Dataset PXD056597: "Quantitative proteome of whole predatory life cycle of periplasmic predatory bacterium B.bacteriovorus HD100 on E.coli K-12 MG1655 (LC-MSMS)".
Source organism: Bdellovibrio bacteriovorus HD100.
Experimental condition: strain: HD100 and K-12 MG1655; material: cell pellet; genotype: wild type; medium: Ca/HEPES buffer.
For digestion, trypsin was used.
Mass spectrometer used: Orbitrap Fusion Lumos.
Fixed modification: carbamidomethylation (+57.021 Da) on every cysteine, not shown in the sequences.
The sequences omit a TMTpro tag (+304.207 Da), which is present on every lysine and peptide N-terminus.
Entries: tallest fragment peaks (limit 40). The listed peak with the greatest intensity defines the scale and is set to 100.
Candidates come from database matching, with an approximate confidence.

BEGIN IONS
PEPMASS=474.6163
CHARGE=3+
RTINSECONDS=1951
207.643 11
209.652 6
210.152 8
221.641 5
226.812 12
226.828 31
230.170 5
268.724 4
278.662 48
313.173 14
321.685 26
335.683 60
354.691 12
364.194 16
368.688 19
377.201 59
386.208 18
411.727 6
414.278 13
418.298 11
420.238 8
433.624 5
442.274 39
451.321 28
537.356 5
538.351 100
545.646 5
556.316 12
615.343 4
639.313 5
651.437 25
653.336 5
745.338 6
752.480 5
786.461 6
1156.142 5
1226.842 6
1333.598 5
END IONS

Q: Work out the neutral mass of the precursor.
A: Evaluating 3 × (m/z − 1.00728) gives 1420.827 Da.

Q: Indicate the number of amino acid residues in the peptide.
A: Residue count: 7.

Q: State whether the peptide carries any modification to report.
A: None to report.

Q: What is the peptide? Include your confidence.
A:
#1 HNNTISK (confident)

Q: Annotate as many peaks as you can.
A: 451.321 y1 | 538.351 y2 | 651.437 y3 | 752.480 y4 | 442.274 b1 | 221.641 b1^2 | 556.316 b2 | 278.662 b2^2 | 335.683 b3^2 | 386.208 b4^2 | 653.336 b3-NH3 | 377.201 b4-H2O^2 | 414.278 a1

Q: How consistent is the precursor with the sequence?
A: The mass error is -0.9 ppm, as the calculated m/z is 474.6167.

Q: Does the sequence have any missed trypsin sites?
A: The peptide contains none.

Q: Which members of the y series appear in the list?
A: y1, y2, y3 and y4.